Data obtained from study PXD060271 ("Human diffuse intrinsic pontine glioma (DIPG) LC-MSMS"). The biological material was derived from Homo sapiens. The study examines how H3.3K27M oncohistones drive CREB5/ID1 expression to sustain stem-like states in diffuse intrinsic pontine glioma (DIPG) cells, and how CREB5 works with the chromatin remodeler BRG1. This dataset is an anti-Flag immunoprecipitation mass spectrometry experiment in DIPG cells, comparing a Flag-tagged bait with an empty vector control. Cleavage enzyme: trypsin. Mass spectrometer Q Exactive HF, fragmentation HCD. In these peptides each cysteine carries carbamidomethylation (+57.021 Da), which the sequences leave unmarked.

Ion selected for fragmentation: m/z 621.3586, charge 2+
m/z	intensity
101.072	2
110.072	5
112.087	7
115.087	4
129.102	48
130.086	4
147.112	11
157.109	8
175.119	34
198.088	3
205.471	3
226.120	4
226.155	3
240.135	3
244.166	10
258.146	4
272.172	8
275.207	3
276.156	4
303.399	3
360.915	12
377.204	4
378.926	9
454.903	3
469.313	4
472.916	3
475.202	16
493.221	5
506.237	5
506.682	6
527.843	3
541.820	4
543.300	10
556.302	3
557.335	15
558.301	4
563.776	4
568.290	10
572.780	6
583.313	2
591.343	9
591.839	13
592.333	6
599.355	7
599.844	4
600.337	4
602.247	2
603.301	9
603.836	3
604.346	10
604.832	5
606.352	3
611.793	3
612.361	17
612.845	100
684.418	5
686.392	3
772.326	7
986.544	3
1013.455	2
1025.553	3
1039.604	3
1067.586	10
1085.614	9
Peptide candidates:
#1 RVQATKPQASR [0.99]
PTMs: none; Chemical formula: C51H92N20O16; Calculated monoisotopic mass: 1240.7000 Da; Precursor mass error: +2.1 ppm; Backbone bonds with an ion: 5 of 10; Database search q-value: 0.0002; Organism: Homo sapiens; Observed mass: 1240.703 Da; Order taken from the database: Q3-T5, P7-S10
What each peak is:
612.845: precursor-NH3++
175.119: y1
612.361: precursor-H2O++
1067.586: b10
543.300: y10++
1085.614: y10
157.109: y1-H2O
112.087: imm. R-NH3
684.418: b6
558.301: y5
686.392: y6
986.544: y9
1039.604: a10
101.072: imm. Q